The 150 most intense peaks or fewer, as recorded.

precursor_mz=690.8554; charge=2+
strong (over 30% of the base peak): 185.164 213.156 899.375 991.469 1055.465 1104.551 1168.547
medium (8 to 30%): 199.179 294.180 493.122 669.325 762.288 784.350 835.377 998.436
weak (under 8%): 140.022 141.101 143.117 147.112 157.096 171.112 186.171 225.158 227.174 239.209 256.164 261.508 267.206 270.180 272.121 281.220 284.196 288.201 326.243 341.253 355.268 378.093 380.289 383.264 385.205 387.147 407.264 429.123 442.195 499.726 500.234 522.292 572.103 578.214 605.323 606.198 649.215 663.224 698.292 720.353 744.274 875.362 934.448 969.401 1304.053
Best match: VLLGVDDM[Oxidation]DIFK (confidence 0.50) / VILGVDDM[Oxidation]DIFK (confidence 0.50)
The sequence fits with Ile and with Leu.
Measured neutral mass: 1379.696 Da
Annotation under the best match: 1055.47 is y9, 185.16 is a2, 1168.55 is y10, 213.16 is b2, 899.38 is y7, 991.47 is y9-64, 1104.55 is y10-64, 835.38 is y7-64, 998.44 is y8, 784.35 is y6, 294.18 is y2, 199.18 is LL-28 internal, 493.12 is DDM[Oxidation]D internal, 669.33 is y5, 407.26 is y3, 383.26 is b4, 934.45 is y8-64, 227.17 is LL internal, 720.35 is y6-64, 605.32 is y5-64, 270.18 is LGV internal, 385.21 is LGVD internal, 171.11 is LG internal, 378.09 is DDM[Oxidation] internal, 147.11 is y1, 284.20 is LLG internal, 499.73 is y8^2+, 522.29 is y4, 355.27 is a4, 387.15 is GVDD internal, 157.10 is GV internal, 326.24 is b3, 272.12 is GVD internal, 143.12 is LG-28 internal

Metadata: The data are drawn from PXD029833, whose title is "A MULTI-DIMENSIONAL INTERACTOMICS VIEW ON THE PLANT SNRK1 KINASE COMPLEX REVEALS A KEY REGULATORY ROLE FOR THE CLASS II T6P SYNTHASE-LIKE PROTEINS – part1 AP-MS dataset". The sample under study is from Arabidopsis thaliana. The peptides result from digestion with trypsin.